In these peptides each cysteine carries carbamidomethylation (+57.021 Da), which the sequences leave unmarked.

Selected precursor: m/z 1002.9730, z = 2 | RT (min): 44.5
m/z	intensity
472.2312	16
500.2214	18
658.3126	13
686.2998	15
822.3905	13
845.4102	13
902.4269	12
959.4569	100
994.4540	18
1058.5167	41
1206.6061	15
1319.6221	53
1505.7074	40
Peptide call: YAQHWNFVGGPPEEFAR
Certainty: 90%
Elemental formula: C94H125N25O25; Precursor mass error: +1.8 ppm; Explained intensity: 85%; Bond coverage: 6 of 16; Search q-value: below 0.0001; Source protein: Luciferase-like monooxygenase (RAM_16130, A0A9R0U8F8); Protein positions: 191-207; Organism: Amycolatopsis mediterranei; Observed mass: 2003.931 Da
Annotation: 845.41 (y7), 902.43 (y8), 959.46 (y9), 1058.52 (y10), 1319.62 (y12), 1505.71 (y13), 500.22 (b4), 686.30 (b5), 994.45 (prec-NH3++)

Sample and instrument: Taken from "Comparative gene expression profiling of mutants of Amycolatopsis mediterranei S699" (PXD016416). Sample: Amycolatopsis mediterranei S699. The sample was digested using trypsin. Mass spectrometer used: Q Exactive.